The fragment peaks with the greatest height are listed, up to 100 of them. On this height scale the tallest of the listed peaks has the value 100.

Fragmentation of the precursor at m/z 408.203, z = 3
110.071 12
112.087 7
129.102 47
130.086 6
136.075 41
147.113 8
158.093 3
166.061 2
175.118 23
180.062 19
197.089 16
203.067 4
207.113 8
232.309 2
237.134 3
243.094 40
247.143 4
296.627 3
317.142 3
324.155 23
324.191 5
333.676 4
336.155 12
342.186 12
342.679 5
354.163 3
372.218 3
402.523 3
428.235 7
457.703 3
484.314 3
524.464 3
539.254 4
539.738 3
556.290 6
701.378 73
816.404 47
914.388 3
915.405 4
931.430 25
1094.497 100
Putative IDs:
1. KYDDQQNRR [0.99]
Formula: C49H79N19O18 | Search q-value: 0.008 | Source protein: Uncharacterized protein (DASC09_061940, A0AAV5QXL8) | Protein positions: 63-71
Fragment matches: [(1094.497, "y8"), (701.378, "y5"), (816.404, "y6"), (136.075, "immonium Y"), (931.430, "y7"), (175.118, "y1"), (428.235, "y3-17"), (112.087, "immonium R-17"), (556.290, "y4-17"), (342.679, "y5-17(2+)"), (402.523, "prec-17(3+)"), (158.093, "y1-17"), (457.703, "y7-17(2+)")]

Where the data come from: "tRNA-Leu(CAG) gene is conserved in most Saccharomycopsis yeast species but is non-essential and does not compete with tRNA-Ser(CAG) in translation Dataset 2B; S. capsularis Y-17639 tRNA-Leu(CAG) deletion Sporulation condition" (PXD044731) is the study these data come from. In terms of species, the sample is from Saccharomycopsis capsularis. Recorded for this sample: strain: NRRL Y-17639; genotype: tRNA-Leu(CAG) deletion; material: cells; treatment: sporulation condition; medium: YM agar; time: 24 days at 25 °C. Proteins were cut into peptides with trypsin. Which instrument? Q Exactive. Fragment m/z values are singly charged equivalents where a charge could be assigned, and as recorded otherwise.